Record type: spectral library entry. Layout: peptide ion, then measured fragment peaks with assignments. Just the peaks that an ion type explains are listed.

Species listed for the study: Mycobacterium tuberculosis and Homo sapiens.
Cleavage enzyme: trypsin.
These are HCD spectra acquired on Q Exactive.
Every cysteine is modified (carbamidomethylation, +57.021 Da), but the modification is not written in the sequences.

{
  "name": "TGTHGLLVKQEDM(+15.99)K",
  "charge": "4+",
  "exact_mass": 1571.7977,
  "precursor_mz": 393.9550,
  "ms2": [[101.071, 4, "imm Q"], [110.071, 37, "imm H"], [129.102, 100, "y1-H2O"], [130.086, 11, "y1-NH3"], [131.081, 7, "a2"], [147.112, 16, "y1"], [159.076, 5, "b2"], [230.149, 18, "y2-CH4SO"], [284.195, 5, "internal GLL"], [294.147, 20, "y2"], [296.134, 7, "internal GTH"], [308.171, 4, "internal HGL"], [353.156, 6, "internal GTHG"], [397.688, 4, "y6++"], [421.256, 5, "internal HGLL"], [474.215, 3, "y4-CH4SO"], [501.229, 5, "internal KQED"], [538.216, 4, "y4"], [602.276, 7, "y5-CH4SO"], [648.263, 3, "y5-H2O"], [649.245, 6, "y5-NH3"], [666.274, 5, "y5"], [680.366, 4, "b7"], [730.369, 7, "y6-CH4SO"], [794.365, 4, "y6"]]
}
Confidence: almost certain

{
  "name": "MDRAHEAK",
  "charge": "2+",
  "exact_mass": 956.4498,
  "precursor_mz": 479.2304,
  "ms2": [[101.108, 4, "imm K"], [102.055, 27, "imm E"], [104.053, 19, "imm M"], [110.071, 32, "imm H"], [129.102, 100, "y1-H2O"], [130.086, 58, "y1-NH3"], [147.113, 65, "y1"], [200.138, 12, "y2-H2O"], [201.086, 4, "internal EA"], [201.123, 8, "y2-NH3"], [209.103, 3, "internal AH"], [218.149, 53, "y2"], [267.108, 5, "internal HE"], [306.139, 54, "b5++"], [329.181, 18, "y3-H2O"], [338.147, 7, "internal AHE"], [347.191, 4, "y3"], [356.196, 3, "y6++"], [361.656, 3, "b6-H2O++"], [370.660, 48, "b6++"], [403.177, 21, "b3"], [406.178, 17, "b7++"], [446.215, 7, "a4"], [470.227, 7, "precursor-H2O++"], [474.211, 11, "b4"], [583.275, 25, "a5"], [594.245, 3, "b5-NH3"], [611.270, 77, "b5"], [694.357, 3, "y6-NH3"], [712.317, 31, "a6"], [740.312, 50, "b6"], [783.357, 15, "a7"], [811.346, 16, "b7"], [826.416, 4, "y7"]]
}
Confidence: almost certain